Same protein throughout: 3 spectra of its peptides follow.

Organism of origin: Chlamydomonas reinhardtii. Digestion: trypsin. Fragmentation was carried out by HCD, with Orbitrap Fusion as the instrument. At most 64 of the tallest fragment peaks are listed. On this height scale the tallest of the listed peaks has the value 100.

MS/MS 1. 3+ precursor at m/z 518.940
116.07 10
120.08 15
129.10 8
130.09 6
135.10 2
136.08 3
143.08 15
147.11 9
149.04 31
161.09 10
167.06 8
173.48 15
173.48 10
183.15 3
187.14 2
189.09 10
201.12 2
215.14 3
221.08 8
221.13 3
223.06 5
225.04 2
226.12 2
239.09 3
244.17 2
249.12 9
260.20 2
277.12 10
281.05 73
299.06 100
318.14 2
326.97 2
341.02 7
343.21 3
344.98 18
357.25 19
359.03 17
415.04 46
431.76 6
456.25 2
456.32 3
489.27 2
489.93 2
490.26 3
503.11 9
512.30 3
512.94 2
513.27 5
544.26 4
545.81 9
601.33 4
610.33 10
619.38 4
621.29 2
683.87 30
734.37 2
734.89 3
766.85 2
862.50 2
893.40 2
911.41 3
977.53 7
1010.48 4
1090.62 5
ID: STFEIDDKYVPIK (near certain, 99%)
Peak assignments:
120.08,Imm-F
129.10,y1-H2O
130.09,y1-NH3
136.08,Imm-Y
147.11,y1
161.09,a2
189.09,b2
260.20,y2
318.14,b3-H2O
357.25,y3
431.76,y7++
456.25,y11+++
456.32,y4
489.27,y8++
489.93,y12+++
490.26,y12+++ isotope
512.94,p-H2O+++
545.81,y9++
601.33,y10-H2O++
610.33,y10++
619.38,y5
683.87,y11++
862.50,y7
977.53,y8
1090.62,y9

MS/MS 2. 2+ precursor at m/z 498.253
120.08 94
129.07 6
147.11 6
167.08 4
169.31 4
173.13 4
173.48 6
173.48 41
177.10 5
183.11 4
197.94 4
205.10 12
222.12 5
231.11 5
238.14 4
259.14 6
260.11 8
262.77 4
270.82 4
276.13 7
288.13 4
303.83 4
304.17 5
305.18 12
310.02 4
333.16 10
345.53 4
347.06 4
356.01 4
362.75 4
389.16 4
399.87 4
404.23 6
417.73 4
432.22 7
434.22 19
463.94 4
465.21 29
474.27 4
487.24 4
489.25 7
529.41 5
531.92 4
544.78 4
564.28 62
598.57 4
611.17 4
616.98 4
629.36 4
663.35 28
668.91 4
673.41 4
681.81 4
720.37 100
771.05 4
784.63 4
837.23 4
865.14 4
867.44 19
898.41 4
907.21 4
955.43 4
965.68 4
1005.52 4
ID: GAFGVVC[Carbamidomethyl]SAK (near certain, 99%)
Peak assignments:
120.08,Imm-F
129.07,b2
147.11,y1
177.10,FG-CO internal
205.10,FG internal
260.11,VC[Carbamidomethyl] internal
276.13,b3
304.17,FGV internal
305.18,y3
333.16,b4
404.23,a5
432.22,b5
434.22,y8++
465.21,y4
489.25,p-H2O++
564.28,y5
663.35,y6
720.37,y7
867.44,y8

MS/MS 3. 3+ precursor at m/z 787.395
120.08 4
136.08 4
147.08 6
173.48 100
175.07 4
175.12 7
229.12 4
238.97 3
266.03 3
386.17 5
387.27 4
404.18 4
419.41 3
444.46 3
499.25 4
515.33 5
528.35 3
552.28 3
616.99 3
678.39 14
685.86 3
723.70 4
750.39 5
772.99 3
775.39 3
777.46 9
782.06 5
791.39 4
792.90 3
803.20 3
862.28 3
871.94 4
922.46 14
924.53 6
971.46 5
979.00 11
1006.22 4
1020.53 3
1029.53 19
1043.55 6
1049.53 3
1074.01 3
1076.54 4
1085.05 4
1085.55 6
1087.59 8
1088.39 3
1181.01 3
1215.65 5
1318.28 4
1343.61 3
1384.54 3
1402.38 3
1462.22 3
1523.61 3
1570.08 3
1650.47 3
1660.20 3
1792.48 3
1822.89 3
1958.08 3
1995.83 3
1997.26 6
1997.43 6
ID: SSQTLTNEHFQYFVYQVLR (near certain, 99%)
Peak assignments:
120.08,Imm-F
136.08,Imm-Y
147.08,a2
175.07,b2
175.12,y1
386.17,b4-H2O
387.27,y3
404.18,b4
499.25,b5-H2O
515.33,y4
678.39,y5
750.39,y11++
777.46,y6
871.94,y13++
922.46,y14++
924.53,y7
979.00,y15++
1020.53,y16-H2O++
1029.53,y16++
1085.05,y17-NH3++
1085.55,y17-NH3++ isotope
1087.59,y8
1215.65,y9

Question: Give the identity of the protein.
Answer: Mitogen-activated protein kinase (CHLRE_12g508900v5, A8IKD6).

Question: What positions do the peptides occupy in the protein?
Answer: STFEIDDKYVPIK (35-47), GAFGVVCSAK (52-61), SSQTLTNEHFQYFVYQVLR (137-155).

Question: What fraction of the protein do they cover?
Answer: Coverage: 42 of 375 residues, 11%.